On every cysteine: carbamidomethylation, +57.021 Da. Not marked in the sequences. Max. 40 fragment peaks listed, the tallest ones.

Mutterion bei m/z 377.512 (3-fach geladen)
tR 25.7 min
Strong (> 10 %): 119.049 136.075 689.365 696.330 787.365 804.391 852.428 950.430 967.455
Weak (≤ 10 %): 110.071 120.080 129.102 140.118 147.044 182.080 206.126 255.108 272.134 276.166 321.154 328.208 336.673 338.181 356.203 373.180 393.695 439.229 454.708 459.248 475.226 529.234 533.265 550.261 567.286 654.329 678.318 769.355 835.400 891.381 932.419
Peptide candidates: {"YDREQTRY": 0.99}
Calculated monoisotopic mass: 1129.5152 Da | Matched intensity: 61% | Bonds covered: 7 of 7 | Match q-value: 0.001 | Source protein: Ras GTPase-activating-like protein IQGAP1 (IQGAP1, P46940) | Residues the ladder does not order: none
Fragment ions: immonium Y at 136.075, y1 at 182.080, DR internal at 272.134, y2-NH3 at 321.154, y2 at 338.181, y3 at 439.229, b7^2 at 475.226, DREQ internal at 529.234, y4-NH3 at 550.261, y4 at 567.286, y5-H2O at 678.318, y5 at 696.330, y6-NH3 at 835.400, y6 at 852.428, b7-NH3 at 932.419, y7-NH3 at 950.430, y7 at 967.455

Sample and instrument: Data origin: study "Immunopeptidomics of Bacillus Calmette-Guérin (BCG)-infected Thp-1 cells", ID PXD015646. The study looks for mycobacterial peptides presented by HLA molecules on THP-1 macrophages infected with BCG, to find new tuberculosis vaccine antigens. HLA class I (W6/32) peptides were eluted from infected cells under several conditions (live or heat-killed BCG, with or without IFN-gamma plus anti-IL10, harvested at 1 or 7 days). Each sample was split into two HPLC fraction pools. Experimental condition: organism: Homo sapiens infected with Mycobacterium bovis BCG; strain: THP-1; material: macrophage-like cells (PMA-differentiated); treatment: infection with BCG-GFP; extract: HLA class I-bound peptides (W6/32 immunoprecipitation); fraction: pooled odd HPLC fractions. The workflow contained no protease digestion step. Spectra from Orbitrap Fusion Lumos.